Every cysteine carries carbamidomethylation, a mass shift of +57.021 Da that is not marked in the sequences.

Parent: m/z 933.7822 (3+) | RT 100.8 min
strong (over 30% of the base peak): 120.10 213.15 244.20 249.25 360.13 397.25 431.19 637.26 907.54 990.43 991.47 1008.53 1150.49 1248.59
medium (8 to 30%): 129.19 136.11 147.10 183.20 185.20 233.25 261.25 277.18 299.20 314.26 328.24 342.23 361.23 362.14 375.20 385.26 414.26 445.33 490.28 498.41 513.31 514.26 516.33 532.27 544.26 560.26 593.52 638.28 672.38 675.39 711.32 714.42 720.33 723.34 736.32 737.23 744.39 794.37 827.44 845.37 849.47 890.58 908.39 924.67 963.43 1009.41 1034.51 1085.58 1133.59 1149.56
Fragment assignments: 147.10 (y1), 244.20 (y2), 375.20 (y3), 490.28 (y4), 637.26 (y5), 736.32 (y6), 849.47 (y7), 963.43 (y8), 1034.51 (y9), 1149.56 (y10), 1248.59 (y11), 261.25 (b2), 445.33 (b4), 560.26 (b5), 723.34 (b6), 794.37 (b7), 907.54 (b8), 1008.53 (b9), 720.33 (b13(2+)), 129.19 (y1-H2O), 672.38 (y12-H2O(2+)), 990.43 (b9-H2O), 675.39 (b12-H2O(2+)), 532.27 (a5), 136.11 (imm Y), 737.23 (y6 M+1), 908.39 (b8 M+1), 1009.41 (b9 M+1)
Call: YPLADYALTPDM[Oxidation]AIVDANLVM[Oxidation]DMPK
ID confidence: 99%
Other possibilities: nothing close
Modified residues: oxidation on M12 and oxidation on M21
Elemental formula: C124H195N27O40S3
Calculated mass: 2798.3217 Da
Explained intensity: 44%
Backbone bonds with an ion: 19 of 24
Neutral mass: 2798.325 Da
Residues the ladder does not order: Y1-P2, L3-A4, P10-A13

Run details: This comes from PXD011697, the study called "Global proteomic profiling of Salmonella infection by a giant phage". Experimental condition: organism: Salmonella enterica serovar Typhimurium; material: cells; medium: M9CA medium with glucose. Proteolysis was carried out with trypsin. Tandem mass spectra were obtained on Orbitrap Fusion Lumos. Fragments were measured at unit resolution, so match them within 0.5 m/z.